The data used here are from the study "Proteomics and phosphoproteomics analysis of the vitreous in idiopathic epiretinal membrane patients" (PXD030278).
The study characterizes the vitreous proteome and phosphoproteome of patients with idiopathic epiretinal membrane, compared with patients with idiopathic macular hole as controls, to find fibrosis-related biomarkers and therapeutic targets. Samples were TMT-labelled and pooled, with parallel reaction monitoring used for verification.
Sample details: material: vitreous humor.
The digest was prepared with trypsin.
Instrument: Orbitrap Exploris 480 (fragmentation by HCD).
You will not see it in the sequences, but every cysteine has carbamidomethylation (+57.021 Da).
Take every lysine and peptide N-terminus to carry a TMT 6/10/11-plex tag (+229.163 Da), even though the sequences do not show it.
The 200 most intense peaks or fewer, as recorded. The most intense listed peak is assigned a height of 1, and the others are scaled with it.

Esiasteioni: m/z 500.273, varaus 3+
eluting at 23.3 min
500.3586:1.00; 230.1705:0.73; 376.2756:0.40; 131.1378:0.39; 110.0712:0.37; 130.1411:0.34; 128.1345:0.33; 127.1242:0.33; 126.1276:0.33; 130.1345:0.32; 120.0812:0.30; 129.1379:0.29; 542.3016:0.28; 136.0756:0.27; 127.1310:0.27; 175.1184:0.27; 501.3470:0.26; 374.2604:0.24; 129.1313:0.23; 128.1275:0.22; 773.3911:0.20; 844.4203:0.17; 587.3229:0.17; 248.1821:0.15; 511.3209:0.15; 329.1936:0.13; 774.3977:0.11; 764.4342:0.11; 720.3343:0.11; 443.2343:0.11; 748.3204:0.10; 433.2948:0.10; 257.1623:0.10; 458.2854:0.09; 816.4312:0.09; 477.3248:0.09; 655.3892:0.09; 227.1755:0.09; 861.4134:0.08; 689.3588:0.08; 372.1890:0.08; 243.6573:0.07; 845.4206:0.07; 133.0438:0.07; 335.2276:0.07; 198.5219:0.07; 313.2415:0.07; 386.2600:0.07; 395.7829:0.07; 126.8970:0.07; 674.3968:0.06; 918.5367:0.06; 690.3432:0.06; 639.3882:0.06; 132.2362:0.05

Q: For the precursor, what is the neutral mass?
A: The calculation (m/z − 1.00728) × 3 returns 1497.797 Da.

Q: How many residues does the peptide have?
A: A total of 12 residues.

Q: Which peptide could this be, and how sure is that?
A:
1. DIEEGAIVNPGR - 99%

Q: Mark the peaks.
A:
- 126.1276: reporter
- 127.1242: reporter
- 127.1310: reporter
- 128.1275: reporter
- 128.1345: reporter
- 129.1313: reporter
- 129.1379: reporter
- 130.1345: reporter
- 130.1411: reporter
- 131.1378: reporter
- 175.1184: y1+
- 230.1705: tag ion
- 329.1936: y3+
- 443.2343: y4+
- 458.2854: b2+
- 542.3016: y5+
- 587.3229: b3+
- 655.3892: y6+
- 773.3911: b5+
- 774.3977: b5+ isotope
- 816.4312: a6+
- 844.4203: b6+
- 845.4206: b6+ isotope